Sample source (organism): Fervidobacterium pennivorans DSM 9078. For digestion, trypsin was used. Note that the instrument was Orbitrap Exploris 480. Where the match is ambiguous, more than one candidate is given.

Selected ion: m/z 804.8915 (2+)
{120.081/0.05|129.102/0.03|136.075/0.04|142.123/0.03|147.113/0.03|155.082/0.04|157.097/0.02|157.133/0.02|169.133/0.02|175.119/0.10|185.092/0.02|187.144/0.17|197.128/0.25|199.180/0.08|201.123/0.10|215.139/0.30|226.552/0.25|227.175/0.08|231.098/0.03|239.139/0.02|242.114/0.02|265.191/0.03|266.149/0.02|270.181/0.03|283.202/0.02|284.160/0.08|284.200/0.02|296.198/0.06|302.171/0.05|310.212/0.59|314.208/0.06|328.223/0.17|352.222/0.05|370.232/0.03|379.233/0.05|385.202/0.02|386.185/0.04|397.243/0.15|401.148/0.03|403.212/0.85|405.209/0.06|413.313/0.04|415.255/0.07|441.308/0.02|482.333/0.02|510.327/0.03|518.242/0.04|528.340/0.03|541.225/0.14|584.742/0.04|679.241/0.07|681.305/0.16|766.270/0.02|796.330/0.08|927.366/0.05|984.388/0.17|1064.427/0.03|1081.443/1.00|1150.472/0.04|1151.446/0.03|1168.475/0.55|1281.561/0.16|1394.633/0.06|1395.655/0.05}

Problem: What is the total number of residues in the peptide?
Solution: The peptide has 14 residues.

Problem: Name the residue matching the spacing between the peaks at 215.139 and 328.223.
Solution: Here the gap is 113.084, a match for leucine or isoleucine (L/I) with its residue mass of 113.084.

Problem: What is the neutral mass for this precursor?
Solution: 1607.768 Da, from (m/z − 1.00728) × 2.

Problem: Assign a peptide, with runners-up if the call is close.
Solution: LTLLSPGMDYDPMR
Estimated confidence: confident, 99%
Other possibilities: none in contention

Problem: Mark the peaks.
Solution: y1 +R = 175.119; y3 +PM = 403.212; y4 +D = 518.242; y5 +Y = 681.305; y6 +D = 796.330; y7 +M = 927.366; y8 +G = 984.388; y9 +P = 1081.443; y9^2 = 541.225; y10 +S = 1168.475; y10^2 = 584.742; y11 +L = 1281.561; y12 +L = 1394.633; b2 +LT = 215.139; b3 +L = 328.223; b4 +L = 441.308; b5 +S = 528.340; y3-18 = 385.202; y3-17 = 386.185; y10-18 = 1150.472; y10-17 = 1151.446; b2-18 = 197.128; b3-18 = 310.212; b5-18 = 510.327; a2 = 187.144; a4 = 413.313; int. PG = 155.082; int. SP-28 = 157.097; int. SP = 185.092; int. LL-28 = 199.180; int. LS = 201.123; int. LL = 227.175; int. SPG = 242.114; int. LLS-18 = 296.198; int. LLS = 314.208; int. PGMD = 401.148; int. TLLS = 415.255; int. PGMDYD = 679.241; Imm-Y = 136.075

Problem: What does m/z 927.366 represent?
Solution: m/z 927.366 = y7; the last 7 residues (MDYDPMR), charge 1+.

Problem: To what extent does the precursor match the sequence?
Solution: Against the calculated m/z of 804.8917, the error is -0.2 ppm.

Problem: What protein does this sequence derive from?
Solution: ABC-type dipeptide transport system, periplasmic component (Ferpe_1462, H9UDD8), residues 439 to 452.